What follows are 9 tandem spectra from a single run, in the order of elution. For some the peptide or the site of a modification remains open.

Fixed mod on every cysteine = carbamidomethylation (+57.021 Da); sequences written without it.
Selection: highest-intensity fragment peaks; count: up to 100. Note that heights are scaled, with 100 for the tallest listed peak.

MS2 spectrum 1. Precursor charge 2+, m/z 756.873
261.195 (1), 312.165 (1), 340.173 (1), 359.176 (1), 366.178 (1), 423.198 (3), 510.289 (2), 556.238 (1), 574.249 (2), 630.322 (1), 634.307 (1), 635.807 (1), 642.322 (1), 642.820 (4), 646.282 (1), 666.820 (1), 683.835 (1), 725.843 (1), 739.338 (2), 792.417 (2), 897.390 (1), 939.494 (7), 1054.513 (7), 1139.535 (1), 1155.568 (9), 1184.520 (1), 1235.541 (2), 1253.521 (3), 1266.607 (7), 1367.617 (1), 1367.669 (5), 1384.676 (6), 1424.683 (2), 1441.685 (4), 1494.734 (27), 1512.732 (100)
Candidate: AGTQTDFDGKYS(-18.01)IK
Confidence in the match: tentative, 45%
Next best: AGTQTDFD(-18.01)GKYSIK (tentative, 40%)
Species: Flavobacterium johnsoniae | Measured neutral mass: 1511.731 Da
Assignments (top candidate): 556.238 b6-H2O, 574.249 b6, 642.322 y11++, 683.835 y12-H2O++, 792.417 y7, 939.494 y8, 1054.513 y9, 1155.568 y10, 1184.520 b11, 1235.541 b12-H2O, 1253.521 b12, 1266.607 y11-NH3, 1367.669 y12-NH3, 1384.676 y12, 1424.683 y13-NH3, 1441.685 y13, 1512.732 prec

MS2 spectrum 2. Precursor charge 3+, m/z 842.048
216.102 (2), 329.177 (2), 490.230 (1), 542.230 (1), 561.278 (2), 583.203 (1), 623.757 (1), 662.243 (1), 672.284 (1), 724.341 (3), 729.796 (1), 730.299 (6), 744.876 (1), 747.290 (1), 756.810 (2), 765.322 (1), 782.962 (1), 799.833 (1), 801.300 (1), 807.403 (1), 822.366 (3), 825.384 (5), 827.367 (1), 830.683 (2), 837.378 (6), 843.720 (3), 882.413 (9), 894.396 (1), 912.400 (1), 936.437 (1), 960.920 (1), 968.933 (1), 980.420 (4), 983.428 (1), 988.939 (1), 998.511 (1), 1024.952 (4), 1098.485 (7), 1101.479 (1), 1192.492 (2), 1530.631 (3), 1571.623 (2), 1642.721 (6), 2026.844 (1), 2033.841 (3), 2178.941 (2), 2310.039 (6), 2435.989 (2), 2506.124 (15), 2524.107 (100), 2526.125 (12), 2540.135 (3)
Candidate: TNIFADDNVSSSNAALGTYASNNR, carrying a sodium ion in place of a proton (+21.982 Da) at an undetermined site
Confidence in the match: tentative, 40%
Measured neutral mass: 2523.122 Da
Assignments: 216.102 b2, 329.177 b3, 490.230 y4, 561.278 y5, 724.341 y6, 825.384 y7, 882.413 y8, 912.400 y18-NH3++, 980.420 y19-H2O++, 1024.952 y20++, 1098.485 y21++, 1642.721 b16, 2178.941 y21-NH3

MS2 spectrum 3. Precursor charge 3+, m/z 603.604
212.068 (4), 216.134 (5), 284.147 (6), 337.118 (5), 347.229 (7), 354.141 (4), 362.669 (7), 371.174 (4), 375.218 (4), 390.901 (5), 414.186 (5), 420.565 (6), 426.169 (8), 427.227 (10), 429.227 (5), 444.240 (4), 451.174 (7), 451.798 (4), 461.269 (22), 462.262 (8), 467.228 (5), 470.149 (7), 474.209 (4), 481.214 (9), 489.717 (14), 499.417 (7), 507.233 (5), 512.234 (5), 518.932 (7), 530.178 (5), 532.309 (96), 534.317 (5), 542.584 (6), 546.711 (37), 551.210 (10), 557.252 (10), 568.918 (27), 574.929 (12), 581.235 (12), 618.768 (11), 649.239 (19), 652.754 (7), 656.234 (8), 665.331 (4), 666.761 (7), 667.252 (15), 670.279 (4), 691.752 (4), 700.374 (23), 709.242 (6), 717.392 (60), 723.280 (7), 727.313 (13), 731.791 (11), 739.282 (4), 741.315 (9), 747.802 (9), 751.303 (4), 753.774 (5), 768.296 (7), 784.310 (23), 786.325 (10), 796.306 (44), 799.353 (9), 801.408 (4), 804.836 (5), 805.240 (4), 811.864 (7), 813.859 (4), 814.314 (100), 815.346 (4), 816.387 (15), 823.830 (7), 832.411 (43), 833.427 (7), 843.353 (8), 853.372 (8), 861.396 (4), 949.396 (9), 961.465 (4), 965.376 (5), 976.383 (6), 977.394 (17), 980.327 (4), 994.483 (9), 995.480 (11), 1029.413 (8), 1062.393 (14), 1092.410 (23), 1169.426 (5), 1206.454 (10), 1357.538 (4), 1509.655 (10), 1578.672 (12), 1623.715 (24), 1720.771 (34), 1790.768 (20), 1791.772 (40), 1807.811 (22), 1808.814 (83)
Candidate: SPIEESFYDNAANLSK with an aluminium ion in place of three protons (+23.958 Da) (unlocalised)
Confidence in the match: fairly confident, 90%
Species: Flavobacterium johnsoniae | Measured neutral mass: 1807.790 Da
Assignments: 216.134 y2-H2O, 347.229 y3, 426.169 internal-FYD, 427.227 b4, 444.240 y4-NH3, 461.269 y4, 532.309 y5, 649.239 b6-H2O, 667.252 b6, 700.374 y7-NH3, 717.392 y7, 747.802 y13-NH3++, 786.325 a7, 796.306 b7-H2O, 814.314 b7, 832.411 y8, 861.396 y15++, 977.394 b8, 995.480 y9, 1092.410 b9, 1206.454 b10

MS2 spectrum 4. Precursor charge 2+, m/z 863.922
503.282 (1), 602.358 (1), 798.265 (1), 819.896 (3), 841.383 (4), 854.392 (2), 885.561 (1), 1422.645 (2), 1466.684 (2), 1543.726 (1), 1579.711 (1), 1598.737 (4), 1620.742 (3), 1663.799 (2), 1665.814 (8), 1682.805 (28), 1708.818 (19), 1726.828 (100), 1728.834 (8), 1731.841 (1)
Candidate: ANFTGTPDGLIVIENK, carrying a calcium ion in place of two protons (+37.947 Da) at an undetermined site
Confidence in the match: tentative, 40%
Measured neutral mass: 1725.829 Da
Assignments: 503.282 y4, 602.358 y5, 819.896 y15-NH3++, 1466.684 b14, 1726.828 prec

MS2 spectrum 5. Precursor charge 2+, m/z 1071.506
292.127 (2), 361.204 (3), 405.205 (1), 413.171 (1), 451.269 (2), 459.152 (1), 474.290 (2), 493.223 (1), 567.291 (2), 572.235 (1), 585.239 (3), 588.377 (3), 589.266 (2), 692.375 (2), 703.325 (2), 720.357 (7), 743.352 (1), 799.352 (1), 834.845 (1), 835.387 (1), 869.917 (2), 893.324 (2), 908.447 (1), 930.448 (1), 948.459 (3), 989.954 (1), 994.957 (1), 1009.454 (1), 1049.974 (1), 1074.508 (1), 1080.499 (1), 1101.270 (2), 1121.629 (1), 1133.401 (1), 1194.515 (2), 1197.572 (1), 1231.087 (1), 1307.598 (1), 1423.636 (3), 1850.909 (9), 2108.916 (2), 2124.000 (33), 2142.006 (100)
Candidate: YQISN(+0.98)LDLNGDDQVDYLR
Confidence in the match: tentative, 60%
Next best: YQ(+0.98)ISNLDLNGDDQVDYLR (doubtful, 10%)
Measured neutral mass: 2140.997 Da
Assignments (top candidate): 292.127 b2, 451.269 y3, 589.266 b5-H2O, 703.325 b6-NH3, 720.357 b6, 835.387 b7, 908.447 y7, 930.448 b8-H2O, 948.459 b8, 989.954 y17++, 1080.499 y9, 1194.515 y10, 1307.598 y11, 1850.909 y16, 2142.006 prec

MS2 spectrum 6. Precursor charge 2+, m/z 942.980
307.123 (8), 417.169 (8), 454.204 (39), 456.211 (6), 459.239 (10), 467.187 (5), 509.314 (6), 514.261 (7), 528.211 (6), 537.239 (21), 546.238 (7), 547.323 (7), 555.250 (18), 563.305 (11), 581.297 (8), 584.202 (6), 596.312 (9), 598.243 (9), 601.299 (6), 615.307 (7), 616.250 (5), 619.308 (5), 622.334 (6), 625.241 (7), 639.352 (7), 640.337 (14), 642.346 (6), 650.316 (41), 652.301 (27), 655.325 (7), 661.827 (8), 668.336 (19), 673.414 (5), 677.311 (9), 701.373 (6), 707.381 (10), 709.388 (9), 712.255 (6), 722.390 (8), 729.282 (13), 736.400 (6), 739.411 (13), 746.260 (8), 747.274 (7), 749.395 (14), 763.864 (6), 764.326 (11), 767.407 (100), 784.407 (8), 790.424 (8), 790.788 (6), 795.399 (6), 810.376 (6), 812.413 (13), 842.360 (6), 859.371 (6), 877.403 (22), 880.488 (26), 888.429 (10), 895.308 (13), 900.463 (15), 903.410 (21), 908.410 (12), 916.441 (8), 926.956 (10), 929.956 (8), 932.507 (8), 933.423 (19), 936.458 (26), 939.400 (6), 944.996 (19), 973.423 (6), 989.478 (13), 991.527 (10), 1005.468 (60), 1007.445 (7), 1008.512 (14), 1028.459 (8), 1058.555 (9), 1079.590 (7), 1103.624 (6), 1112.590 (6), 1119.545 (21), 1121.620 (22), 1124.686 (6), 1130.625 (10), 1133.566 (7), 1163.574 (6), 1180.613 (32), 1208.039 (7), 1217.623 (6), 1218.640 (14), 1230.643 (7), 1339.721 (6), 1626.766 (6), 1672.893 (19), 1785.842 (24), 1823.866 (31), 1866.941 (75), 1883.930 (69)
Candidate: SNH(+15.99)VTIVLGAINNTQSNS
Confidence in the match: doubtful, 35%
Measured neutral mass: 1883.945 Da
Assignments: 307.123 y3, 417.169 y4-H2O, 454.204 b4, 537.239 b5-H2O, 555.250 b5, 640.337 a6, 650.316 b6-H2O, 668.336 b6, 739.411 a7, 749.395 b7-H2O, 764.326 y7, 767.407 b7, 877.403 y8, 880.488 b8, 991.527 b10-NH3, 1005.468 y10, 1103.624 b11-H2O, 1121.620 b11, 1217.623 y12, 1218.640 b12-NH3

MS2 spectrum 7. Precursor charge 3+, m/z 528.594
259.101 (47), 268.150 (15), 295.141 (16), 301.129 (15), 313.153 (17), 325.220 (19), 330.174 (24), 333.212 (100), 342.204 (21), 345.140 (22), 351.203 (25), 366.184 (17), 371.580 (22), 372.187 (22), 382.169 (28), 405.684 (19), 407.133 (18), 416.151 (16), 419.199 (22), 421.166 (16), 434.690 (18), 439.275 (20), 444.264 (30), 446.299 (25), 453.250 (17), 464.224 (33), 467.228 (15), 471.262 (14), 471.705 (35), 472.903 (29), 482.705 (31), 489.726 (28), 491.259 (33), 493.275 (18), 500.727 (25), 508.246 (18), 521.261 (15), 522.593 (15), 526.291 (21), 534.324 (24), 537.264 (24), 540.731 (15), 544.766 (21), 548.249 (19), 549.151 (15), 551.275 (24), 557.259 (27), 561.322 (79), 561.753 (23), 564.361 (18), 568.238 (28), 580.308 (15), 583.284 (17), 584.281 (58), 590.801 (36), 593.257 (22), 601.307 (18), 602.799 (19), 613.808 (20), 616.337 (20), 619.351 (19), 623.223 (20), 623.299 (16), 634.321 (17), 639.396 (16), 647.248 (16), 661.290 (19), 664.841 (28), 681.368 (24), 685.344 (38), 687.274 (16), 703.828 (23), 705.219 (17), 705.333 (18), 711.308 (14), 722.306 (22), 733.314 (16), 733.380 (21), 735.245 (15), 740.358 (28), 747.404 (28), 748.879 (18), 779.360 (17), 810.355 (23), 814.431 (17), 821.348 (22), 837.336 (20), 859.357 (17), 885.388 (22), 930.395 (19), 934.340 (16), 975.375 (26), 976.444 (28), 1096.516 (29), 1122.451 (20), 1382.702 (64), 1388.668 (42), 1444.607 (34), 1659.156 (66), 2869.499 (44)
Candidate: SNGVILDNWDLSVK plus an aluminium ion in place of three protons (+23.958 Da), site not determined
Confidence in the match: fairly confident, 90%
Species: Flavobacterium johnsoniae | Measured neutral mass: 1582.760 Da
Assignments: 259.101 b3, 333.212 y3, 446.299 y4, 453.250 b5-H2O, 471.262 b5, 500.727 y8++, 522.593 prec-H2O+++, 548.249 y9-H2O++, 557.259 y9++, 561.322 y5, 613.808 y10++, 740.358 y13-NH3++, 747.404 y6, 748.879 y13++, 1382.702 y12

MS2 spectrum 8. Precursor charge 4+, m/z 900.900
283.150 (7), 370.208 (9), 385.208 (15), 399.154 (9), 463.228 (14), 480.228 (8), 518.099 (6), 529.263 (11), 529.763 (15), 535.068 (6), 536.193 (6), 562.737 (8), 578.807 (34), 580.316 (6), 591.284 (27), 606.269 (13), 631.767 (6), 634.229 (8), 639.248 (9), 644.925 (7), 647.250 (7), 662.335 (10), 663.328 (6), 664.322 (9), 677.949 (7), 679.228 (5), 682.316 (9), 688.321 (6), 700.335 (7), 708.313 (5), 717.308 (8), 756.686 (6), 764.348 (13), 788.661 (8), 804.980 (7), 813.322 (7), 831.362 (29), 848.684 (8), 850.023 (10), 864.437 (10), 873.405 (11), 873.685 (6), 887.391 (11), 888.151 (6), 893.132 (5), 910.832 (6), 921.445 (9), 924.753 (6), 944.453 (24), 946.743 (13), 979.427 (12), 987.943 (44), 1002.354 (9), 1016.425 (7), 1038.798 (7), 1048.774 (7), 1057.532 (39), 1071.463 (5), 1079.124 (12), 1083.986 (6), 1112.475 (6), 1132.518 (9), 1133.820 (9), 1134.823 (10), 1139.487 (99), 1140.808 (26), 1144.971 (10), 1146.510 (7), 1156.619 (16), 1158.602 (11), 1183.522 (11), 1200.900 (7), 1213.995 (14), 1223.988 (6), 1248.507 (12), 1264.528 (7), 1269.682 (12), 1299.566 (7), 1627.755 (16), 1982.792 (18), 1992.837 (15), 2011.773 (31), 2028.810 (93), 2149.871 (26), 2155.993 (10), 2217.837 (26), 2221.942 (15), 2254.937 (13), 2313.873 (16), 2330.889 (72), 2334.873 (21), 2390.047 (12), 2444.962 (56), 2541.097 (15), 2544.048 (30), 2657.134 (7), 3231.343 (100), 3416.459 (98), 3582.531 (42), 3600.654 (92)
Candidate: AIGQSNEMLIVIDGM(+15.99)PINNGNNTNDGTTAQSSGGR with a calcium ion in place of two protons (+37.947 Da); the site is not settled
Confidence in the match: tentative, 40%
Measured neutral mass: 3599.571 Da
Assignments: 370.208 b4, 463.228 y5, 591.284 y6, 682.316 b7-H2O, 700.335 b7, 831.362 b8, 921.445 y10, 944.453 b9, 979.427 y20-NH3++, 987.943 y20++, 1057.532 b10, 1132.518 y12-H2O, 1156.619 b11, 1213.995 y24-H2O++, 1269.682 b12, 2313.873 y23-H2O, 2444.962 y24, 2544.048 y25, 2657.134 y26, 3231.343 y31, 3416.459 y33

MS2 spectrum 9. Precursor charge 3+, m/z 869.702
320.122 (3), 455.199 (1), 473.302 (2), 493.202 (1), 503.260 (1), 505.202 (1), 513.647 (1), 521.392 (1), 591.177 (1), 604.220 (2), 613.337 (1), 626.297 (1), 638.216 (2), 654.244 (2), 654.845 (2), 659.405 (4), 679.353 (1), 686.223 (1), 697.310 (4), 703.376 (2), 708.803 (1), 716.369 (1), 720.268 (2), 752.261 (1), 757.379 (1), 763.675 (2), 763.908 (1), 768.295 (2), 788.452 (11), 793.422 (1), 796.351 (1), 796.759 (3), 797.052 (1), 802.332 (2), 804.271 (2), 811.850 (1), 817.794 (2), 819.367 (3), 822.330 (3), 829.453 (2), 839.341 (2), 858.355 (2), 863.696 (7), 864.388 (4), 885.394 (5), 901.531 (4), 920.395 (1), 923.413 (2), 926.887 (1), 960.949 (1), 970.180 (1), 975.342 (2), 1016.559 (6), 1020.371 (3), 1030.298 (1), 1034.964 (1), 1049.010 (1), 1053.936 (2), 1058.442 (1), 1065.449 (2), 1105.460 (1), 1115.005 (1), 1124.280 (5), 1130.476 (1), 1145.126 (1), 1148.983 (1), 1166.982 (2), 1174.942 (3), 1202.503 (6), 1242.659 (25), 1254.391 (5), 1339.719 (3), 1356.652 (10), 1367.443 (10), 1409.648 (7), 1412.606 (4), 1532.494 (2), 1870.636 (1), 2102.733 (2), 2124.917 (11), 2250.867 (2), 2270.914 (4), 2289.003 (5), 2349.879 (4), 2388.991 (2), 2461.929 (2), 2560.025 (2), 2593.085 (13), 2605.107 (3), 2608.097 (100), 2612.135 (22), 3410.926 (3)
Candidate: GFDYGNNAMDINPEDIESVNVLK and an iron(III) ion in place of three protons (+52.911 Da), position not fixed by the fragments
Confidence in the match: fairly confident, 90%
Species: Flavobacterium johnsoniae | Measured neutral mass: 2606.084 Da
Assignments: 320.122 b3, 473.302 y4, 654.244 b6, 659.405 y6, 768.295 b7, 788.452 y7, 819.367 y14++, 839.341 b8, 863.696 prec-H2O+++, 901.531 y8, 920.395 y16++, 1016.559 y9, 1053.936 y19-H2O++, 2124.917 y19, 2270.914 y20-NH3

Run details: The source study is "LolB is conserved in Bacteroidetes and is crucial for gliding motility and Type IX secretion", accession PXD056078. Species of origin: Flavobacterium johnsoniae. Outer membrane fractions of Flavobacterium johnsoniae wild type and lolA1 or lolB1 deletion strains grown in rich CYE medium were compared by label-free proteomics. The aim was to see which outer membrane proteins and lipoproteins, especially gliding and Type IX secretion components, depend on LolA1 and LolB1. The protein sample was treated with trypsin for digestion. The peptides were measured on timsTOF Pro.